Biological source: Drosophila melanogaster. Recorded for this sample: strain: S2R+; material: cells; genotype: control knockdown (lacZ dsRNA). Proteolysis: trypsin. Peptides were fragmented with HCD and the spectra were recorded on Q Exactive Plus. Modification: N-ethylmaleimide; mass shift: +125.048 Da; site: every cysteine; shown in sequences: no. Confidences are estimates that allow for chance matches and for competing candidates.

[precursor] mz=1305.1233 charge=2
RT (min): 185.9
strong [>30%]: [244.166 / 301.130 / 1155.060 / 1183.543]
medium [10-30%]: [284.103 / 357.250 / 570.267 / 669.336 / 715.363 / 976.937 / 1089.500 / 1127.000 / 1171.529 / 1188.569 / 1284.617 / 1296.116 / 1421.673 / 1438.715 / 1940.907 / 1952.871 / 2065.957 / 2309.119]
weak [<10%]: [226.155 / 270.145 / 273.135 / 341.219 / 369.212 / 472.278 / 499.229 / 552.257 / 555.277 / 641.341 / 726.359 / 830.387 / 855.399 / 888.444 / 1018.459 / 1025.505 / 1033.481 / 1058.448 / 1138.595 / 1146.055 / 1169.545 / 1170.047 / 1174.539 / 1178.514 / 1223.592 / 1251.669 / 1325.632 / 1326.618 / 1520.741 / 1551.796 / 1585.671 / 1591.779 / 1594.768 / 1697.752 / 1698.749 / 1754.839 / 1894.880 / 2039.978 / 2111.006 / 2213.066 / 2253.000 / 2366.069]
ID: YHPTAVGEYAVHILCDNEDIPK [99%]
Precursor mass error: +2.0 ppm; Intensity explained: 83%; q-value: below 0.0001; Taxon: Drosophila melanogaster; Measured neutral mass: 2608.232 Da
Fragment annotation:
mz,ion
226.155,y2-H2O+
244.166,y2+
270.145,internal PTA
273.135,a2+
301.130,b2+
357.250,y3+
369.212,internal PTAV
472.278,y4+
499.229,b4+
552.257,b5-H2O+
555.277,internal PTAVGE
570.267,b5+
641.341,a6+
669.336,b6+
715.363,y6+
726.359,b7+
830.387,y7+
855.399,b8+
1018.459,b9+
1058.448,y8+
1089.500,b10+
1127.000,b19++
1146.055,y20-H2O++
1155.060,y20++
1171.529,y9+
1174.539,b20-H2O++
1183.543,b20++
1188.569,b11+
1223.592,y21++
1284.617,y10+
1296.116,prec-H2O++
1325.632,b12+
1421.673,y11+
1438.715,b13+
1520.741,y12+
1551.796,b14+
1591.779,y13+
1754.839,y14+
1894.880,b16+
1940.907,y16+
2039.978,y17+
2111.006,y18+
2253.000,b19+
2309.119,y20+
2366.069,b20+